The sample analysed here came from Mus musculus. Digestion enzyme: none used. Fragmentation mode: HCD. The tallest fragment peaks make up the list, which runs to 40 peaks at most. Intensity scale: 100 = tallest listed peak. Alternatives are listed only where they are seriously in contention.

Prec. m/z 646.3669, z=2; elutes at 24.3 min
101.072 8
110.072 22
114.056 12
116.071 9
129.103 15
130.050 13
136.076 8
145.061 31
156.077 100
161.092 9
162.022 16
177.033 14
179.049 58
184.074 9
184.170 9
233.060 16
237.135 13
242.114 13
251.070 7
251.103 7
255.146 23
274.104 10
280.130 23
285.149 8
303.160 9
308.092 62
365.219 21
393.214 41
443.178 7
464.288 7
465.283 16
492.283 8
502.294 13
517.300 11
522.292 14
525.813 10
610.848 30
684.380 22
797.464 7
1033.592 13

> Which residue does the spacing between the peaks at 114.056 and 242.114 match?
The interval measures 128.058 and matches glutamine (Q), residue mass 128.059.

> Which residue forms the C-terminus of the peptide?
Alanine, written A.

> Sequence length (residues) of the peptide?
13 residues.

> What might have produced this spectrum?
(ac)-AQPRIPAARGAAA [99%]

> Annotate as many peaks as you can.
- 101.07: immonium Q
- 114.06: b1
- 161.09: y2
- 242.11: b2
- 502.29: b9++
- 517.30: y11-NH3++
- 522.29: b10-NH3++
- 525.81: y11++
- 684.38: y8
- 797.46: y9
- 1033.59: y11-NH3

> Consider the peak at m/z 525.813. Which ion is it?
Identity of m/z 525.813: y11++ - the last 11 residues (PRIPAARGAAA), charge 2+.